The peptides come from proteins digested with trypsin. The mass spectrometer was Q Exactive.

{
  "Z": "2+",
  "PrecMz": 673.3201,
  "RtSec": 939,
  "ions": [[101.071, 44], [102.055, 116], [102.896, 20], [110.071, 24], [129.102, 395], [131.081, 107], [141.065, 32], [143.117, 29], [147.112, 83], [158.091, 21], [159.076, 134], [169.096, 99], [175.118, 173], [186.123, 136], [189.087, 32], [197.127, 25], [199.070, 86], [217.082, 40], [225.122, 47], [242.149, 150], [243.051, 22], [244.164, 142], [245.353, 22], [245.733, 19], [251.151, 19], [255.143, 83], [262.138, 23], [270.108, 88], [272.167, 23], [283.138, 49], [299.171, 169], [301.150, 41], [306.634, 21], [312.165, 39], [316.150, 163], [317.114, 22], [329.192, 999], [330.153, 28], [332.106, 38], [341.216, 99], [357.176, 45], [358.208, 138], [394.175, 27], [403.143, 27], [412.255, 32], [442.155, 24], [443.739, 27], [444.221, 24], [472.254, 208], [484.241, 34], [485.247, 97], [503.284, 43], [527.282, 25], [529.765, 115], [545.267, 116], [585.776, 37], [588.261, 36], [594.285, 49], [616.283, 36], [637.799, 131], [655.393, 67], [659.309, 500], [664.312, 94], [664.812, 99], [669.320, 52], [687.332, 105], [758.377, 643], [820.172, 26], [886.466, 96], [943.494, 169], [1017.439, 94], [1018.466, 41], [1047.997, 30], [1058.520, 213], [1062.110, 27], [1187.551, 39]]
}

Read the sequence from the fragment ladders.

The uncharged mass of the precursor at m/z 673.3201 (2+) is 1344.626 Da.

Reading the y ions from the C-terminus, with water plus a proton (19.018) as the start:
y1 175.118: +156.100 = R
y2 272.167: +97.049 = P
y3 329.192: +57.025 = G
y4 444.221: +115.029 = D
y5 545.267: +101.046 = T
y6 659.309: +114.042 = N
y7 758.377: +99.068 = V
y8 886.466: +128.089 = K
y9 943.494: +57.028 = G
y10 1058.520: +115.026 = D
y11 1187.551: +129.031 = E
Whole peptide (MH+) minus the last y ion: 158.08 = a gap (could be A + S, or G + T, in either order)

The b-ion series, read from the N-terminus, with a start of 1.007 (one proton):
b2 159.076: +158.069 = a gap (could be A + S, or G + T, in either order)
b4 403.143: +244.067 = a gap (could be D + E, in either order)
b6 588.261: +185.118 = a gap (could be G + K, in either order)
b7 687.332: +99.071 = V
b? 1017.439: +330.107 = an open gap
The whole peptide (MH+ - H2O) lies 310.18 above the last b ion, matching an open gap

So far the sequence reads <gap 158.069>EDGKVNTDGPR, with masses in place of the unread parts.

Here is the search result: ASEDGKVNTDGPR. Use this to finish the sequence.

The gap of 158.069 is AS, calculated 158.069.
Calculated mass 1344.627 Da; observed 1344.626 Da.

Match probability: 0.99
Assigned peaks:
ion	m/z
imm. E	102.055
a2	131.081
b2-H2O	141.065
y1-NH3	158.091
b2	159.076
y1	175.118
int GK	186.123
int SE-CO	189.087
int SE-H2O	199.070
int SE	217.082
y2-NH3	255.143
b3-H2O	270.108
y2	272.167
int DGK	301.150
y3-NH3	312.165
y3	329.192
int SED	332.106
b4	403.143
b5-H2O	442.155
y8 2+	443.739
y4	444.221
y9 2+	472.254
y10 2+	529.765
y5	545.267
y11-NH3 2+	585.776
b6	588.261
y11 2+	594.285
y12 2+	637.799
y6	659.309
precursor-H2O 2+	664.312
precursor-NH3 2+	664.812
b7-H2O	669.320
b7	687.332
y7	758.377
y8	886.466
y9	943.494
b10	1017.439
y10	1058.520
y11	1187.551